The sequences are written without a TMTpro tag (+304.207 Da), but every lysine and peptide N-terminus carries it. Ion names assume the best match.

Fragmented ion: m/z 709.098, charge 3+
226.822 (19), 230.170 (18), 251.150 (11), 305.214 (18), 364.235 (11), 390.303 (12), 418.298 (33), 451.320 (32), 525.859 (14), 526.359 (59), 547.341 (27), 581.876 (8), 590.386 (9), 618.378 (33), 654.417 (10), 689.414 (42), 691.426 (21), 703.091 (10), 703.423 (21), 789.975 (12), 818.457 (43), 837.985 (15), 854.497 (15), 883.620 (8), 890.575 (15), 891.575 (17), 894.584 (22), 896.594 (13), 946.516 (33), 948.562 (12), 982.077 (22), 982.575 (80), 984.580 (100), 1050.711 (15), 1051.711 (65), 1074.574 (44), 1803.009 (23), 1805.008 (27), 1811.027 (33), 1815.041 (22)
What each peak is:
m/z 305.214: whole tag
m/z 390.303: a1+
m/z 418.298: b1+
m/z 451.320: y1+
m/z 526.359: y4++
m/z 547.341: b2+
m/z 581.876: y5-NH3++
m/z 590.386: y5++
m/z 618.378: b3+
m/z 654.417: y6++
m/z 689.414: b4+
m/z 703.091: prec-H2O+++
m/z 703.423: prec-NH3+++
m/z 789.975: y9++
m/z 818.457: b5+
m/z 837.985: b10++
m/z 854.497: y10++
m/z 883.620: y2+
m/z 946.516: b6+
m/z 1051.711: y4+
m/z 1074.574: b7+
Top hit: IEAAEQQPAKK [0.99]
Monoisotopic mass: 2124.2724 Da
Explained intensity: 53%
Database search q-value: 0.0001
Organism: Bdellovibrio bacteriovorus
Precursor neutral mass: 2124.272 Da
Order taken from the database: P8-A9

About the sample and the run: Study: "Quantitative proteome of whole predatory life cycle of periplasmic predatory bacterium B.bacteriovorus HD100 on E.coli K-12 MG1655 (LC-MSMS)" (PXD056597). The sample derives from Bdellovibrio bacteriovorus HD100. The sample: strain: HD100 and K-12 MG1655; material: cell pellet; genotype: wild type; medium: Ca/HEPES buffer. The protease here was trypsin. Spectra from Orbitrap Fusion Lumos.